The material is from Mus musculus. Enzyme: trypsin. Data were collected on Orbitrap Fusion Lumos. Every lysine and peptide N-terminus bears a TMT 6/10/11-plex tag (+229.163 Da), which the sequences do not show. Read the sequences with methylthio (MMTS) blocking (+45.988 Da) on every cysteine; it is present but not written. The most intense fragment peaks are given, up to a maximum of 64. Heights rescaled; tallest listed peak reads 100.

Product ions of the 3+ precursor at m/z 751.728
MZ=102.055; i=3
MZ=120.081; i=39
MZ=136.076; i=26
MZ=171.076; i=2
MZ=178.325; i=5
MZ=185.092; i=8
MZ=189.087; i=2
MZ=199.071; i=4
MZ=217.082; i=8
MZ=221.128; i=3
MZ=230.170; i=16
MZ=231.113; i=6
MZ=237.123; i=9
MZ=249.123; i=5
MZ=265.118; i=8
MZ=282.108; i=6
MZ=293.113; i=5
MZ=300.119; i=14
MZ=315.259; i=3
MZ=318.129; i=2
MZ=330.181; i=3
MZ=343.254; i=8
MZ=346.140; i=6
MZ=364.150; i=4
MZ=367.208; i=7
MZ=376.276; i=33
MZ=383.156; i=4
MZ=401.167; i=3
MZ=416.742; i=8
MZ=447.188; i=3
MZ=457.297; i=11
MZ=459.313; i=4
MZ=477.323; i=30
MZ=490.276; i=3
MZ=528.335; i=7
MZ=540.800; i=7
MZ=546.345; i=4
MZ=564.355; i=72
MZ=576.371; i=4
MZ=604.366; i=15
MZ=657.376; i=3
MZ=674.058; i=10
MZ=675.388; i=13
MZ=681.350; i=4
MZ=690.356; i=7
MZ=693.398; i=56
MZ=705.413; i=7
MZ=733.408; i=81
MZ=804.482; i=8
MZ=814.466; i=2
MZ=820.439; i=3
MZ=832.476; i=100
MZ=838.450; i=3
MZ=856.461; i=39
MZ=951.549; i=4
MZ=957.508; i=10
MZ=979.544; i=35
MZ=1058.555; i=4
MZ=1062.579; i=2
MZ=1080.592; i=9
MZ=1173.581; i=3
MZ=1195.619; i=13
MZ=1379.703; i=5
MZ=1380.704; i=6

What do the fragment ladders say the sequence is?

In neutral form, the 3+ precursor at m/z 751.728 has a mass of 2252.162 Da.

Take water plus a proton (19.018) as the start and read the y series from the C-terminus:
y1 376.276: +357.258 = K(+229.16)
y2 477.323: +101.047 = T
y3 564.355: +87.032 = S
y4 693.398: +129.043 = E
y5 856.461: +163.063 = Y
y6 957.508: +101.047 = T
y7 1058.555: +101.047 = T
y8 1173.581: +115.026 = D
Step from the last y ion to MH+: 1079.59 = a gap, not read here

From the N-terminus, the b series, with one proton (1.007) as its origin:
b1 343.254: +342.247 = L/I with the terminal +229.16
b2 457.297: +114.043 = N
b3 604.366: +147.069 = F
b4 733.408: +129.042 = E
b5 832.476: +99.068 = V
b6 979.544: +147.068 = F
b7 1080.592: +101.048 = T
b8 1195.619: +115.027 = D

The assignment is INFEVFTDTTYESTK, and calculation gives its mass as 2252.162 Da. The steps do not tell L from I, so the letters chosen there are not shown by the ladders.

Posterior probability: 99%
Annotation:
376.28 y1
477.32 y2
564.36 y3
693.40 y4
856.46 y5
957.51 y6
1058.56 y7
1173.58 y8
343.25 b1
457.30 b2
604.37 b3
733.41 b4
832.48 b5
979.54 b6
1080.59 b7
1195.62 b8
459.31 y2-H2O
546.35 y3-H2O
675.39 y4-H2O
838.45 y5-H2O
814.47 b5-H2O
1062.58 b7-H2O
1379.70 b10-H2O
315.26 a1
576.37 a3
705.41 a4
804.48 a5
951.55 a6
171.08 internal ST-H2O
189.09 internal ST
199.07 internal TD-H2O
217.08 internal TD
221.13 internal FT-CO
231.11 internal FT-H2O
237.12 internal TY-CO
249.12 internal FT
265.12 internal TY
293.11 internal YE
300.12 internal TDT-H2O
318.13 internal TDT
346.14 internal FTD-H2O
364.15 internal FTD
102.06 imm E
120.08 imm F
136.08 imm Y
230.17 intact tag
1380.70 b10-H2O iso1